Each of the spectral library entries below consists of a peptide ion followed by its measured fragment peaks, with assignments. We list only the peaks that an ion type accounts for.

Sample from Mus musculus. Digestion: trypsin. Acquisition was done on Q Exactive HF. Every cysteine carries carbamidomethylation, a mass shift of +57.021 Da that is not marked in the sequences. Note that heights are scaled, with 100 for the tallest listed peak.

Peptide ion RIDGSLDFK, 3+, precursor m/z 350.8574
74.061 3 y1++
84.081 36 imm K-NH3
86.097 100 imm L/I
88.040 11 imm D
112.087 10 imm R-NH3
120.081 28 imm F
129.102 38 y1-H2O
130.086 27 y1-NH3
145.060 5 int(GS)
147.113 45 y1
173.129 14 int(SL-CO)
201.123 5 int(SL)
229.118 6 int(ID)
242.198 10 a2
270.193 18 b2
276.170 7 y2-H2O
294.181 61 y2
316.150 3 int(SLD)
385.220 33 b3
391.197 2 y3-H2O
409.208 34 y3
414.244 8 a4
442.241 37 b4
501.279 10 a5
511.261 16 b5-H2O
522.293 13 y4
529.273 22 b5
609.321 3 y5
739.375 3 b7-H2O
Estimated probability: 99%

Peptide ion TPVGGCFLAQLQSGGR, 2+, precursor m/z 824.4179
169.133 12 int(PV-CO)
171.113 21 a2
175.119 5 y1
197.129 5 int(PV)
199.107 22 b2
254.150 3 int(PVG)
275.081 4 int(GGC)
280.165 8 b3-H2O
289.161 6 y3
298.176 13 b3
311.171 3 int(PVGG)
313.187 4 int(LAQ)
355.197 7 b4
376.194 14 y4
394.208 3 b5-H2O
412.218 3 b5
471.202 3 int(PVGGC)
487.226 2 y5-NH3
504.252 13 y5
572.250 4 b6
617.336 18 y6
618.268 4 int(PVGGCF)
691.324 3 a7
701.303 4 b7-H2O
719.318 3 b7
728.369 3 y7-NH3
745.395 23 y7
773.893 16 y15++
799.409 3 y8-NH3
804.403 3 a8
814.388 4 b8-H2O
815.414 5 p-H2O++
816.431 46 y8
832.396 2 b8
929.516 32 y9
1076.585 30 y10
1236.615 21 y11
1293.635 25 y12
1333.638 3 y13-NH3
1350.657 100 y13
1449.726 35 y14
Estimated probability: 99%